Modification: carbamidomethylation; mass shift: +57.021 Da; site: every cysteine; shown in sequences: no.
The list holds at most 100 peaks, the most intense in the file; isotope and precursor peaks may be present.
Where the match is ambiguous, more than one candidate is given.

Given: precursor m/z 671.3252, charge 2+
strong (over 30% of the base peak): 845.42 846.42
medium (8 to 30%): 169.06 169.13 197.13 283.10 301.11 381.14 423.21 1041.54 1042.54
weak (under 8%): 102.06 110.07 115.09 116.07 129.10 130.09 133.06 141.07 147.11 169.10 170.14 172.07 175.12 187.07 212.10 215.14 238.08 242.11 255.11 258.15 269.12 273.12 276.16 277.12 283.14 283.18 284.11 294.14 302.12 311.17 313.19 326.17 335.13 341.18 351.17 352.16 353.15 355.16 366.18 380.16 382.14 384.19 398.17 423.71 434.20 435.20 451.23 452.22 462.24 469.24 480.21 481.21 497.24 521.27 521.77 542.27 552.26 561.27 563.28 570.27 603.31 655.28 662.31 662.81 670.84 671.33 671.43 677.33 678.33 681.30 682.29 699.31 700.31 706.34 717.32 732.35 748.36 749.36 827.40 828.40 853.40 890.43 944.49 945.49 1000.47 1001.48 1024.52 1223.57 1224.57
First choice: EGNPVPANTWEK, probability 0.99
PTMs: none; Chemical formula: C59H88N16O20; Calculated monoisotopic mass: 1340.6361 Da; Mass error: -0.2 ppm; Share of listed intensity explained: 82%; Bonds covered: 10 of 11; Protein: Isocitrate/isopropylmalate dehydrogenase family protein (GPY51_18835, A0A6L9JSR8); Position in protein: 47-58; Order taken from the database: E1-G2
Peak annotations: a1 = 102.06, y1-18 = 129.10, y1-17 = 130.09, y1 = 147.11, b2-18 = 169.06, internal PA = 169.10, internal PV-28 = 169.13, internal PV-28 M+1 = 170.14, internal GN = 172.07, b2 = 187.07, internal PV = 197.13, internal NP = 212.10, y2-18 = 258.15, internal GNP = 269.12, a3 = 273.12, y2 = 276.16, b3-18 = 283.10, internal PAN = 283.14, b3-18 M+1 = 284.11, b3 = 301.11, b3 M+1 = 302.12, internal NPV = 311.17, b4-18 = 380.16, b4-17 = 381.14, b4-17 M+1 = 382.14, internal PANT = 384.19, b4 = 398.17, y7^2+ = 423.21, y7^2+ M+1 = 423.71, y3 = 462.24, a5 = 469.24, b5-17 = 480.21, b5-17 M+1 = 481.21, b5 = 497.24, y9^2+ = 521.27, y9^2+ M+1 = 521.77, y4 = 563.28, internal PANTW = 570.27, prec-17^2+ = 662.81, prec^2+ = 671.33, y5 = 677.33, y5 M+1 = 678.33, internal PANTWE = 699.31, internal PANTWE M+1 = 700.31, y6 = 748.36, y6 M+1 = 749.36, y7-18 = 827.40, y7-18 M+1 = 828.40, y7 = 845.42, y7 M+1 = 846.42, y8 = 944.49, y8 M+1 = 945.49, y9 = 1041.54, y9 M+1 = 1042.54

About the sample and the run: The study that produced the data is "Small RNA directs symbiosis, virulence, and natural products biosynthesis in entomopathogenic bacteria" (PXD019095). Sample source (organism): Photorhabdus laumondii. Digestion protease: trypsin. Instrument for these spectra: Q Exactive.